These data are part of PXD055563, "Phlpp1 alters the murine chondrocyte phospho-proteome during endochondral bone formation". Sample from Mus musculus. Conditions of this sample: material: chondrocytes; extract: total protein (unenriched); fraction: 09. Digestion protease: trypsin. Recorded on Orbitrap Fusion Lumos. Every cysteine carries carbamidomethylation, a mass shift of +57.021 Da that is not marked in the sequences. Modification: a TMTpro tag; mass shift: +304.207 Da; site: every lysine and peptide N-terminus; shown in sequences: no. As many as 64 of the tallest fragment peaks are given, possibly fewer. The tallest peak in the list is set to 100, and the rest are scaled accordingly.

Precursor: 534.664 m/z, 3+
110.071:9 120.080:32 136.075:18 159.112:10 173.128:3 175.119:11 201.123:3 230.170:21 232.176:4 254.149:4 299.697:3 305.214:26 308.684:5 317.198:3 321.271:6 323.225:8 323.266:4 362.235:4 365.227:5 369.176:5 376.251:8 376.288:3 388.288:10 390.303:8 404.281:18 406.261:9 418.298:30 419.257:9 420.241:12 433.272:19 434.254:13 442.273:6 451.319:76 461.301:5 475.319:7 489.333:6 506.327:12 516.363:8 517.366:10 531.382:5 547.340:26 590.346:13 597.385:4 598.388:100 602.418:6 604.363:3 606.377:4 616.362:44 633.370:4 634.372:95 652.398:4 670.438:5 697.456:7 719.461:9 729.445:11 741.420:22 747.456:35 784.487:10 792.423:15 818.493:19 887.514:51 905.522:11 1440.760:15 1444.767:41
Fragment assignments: y1 +K 451.319, y2 +F 598.388, y2++ 299.697, y3 +V 697.456, y4 +S 784.487, b1 +L 418.298, b2 +E 547.340, b3 +S 634.372, b4 +I 747.456, b5 +A 818.493, b6 +S 905.522, y5-H2O++ 419.257, b3-H2O 616.362, b4-H2O 729.445, b6-H2O 887.514, a1 390.303, a3 606.377, a4 719.461, SI-CO internal 173.128, SI internal 201.123, imm(F) 120.080, whole tag 305.214
Peptide candidates:
- LESIASVFK (firm)
Chemical formula: C62[13C]14H126N12[15N]4O20 | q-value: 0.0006 | Protein: G patch domain-containing protein 8 (Gpatch8, A2A6A1) | Taxon: Mus musculus | Precursor neutral mass: 1600.970 Da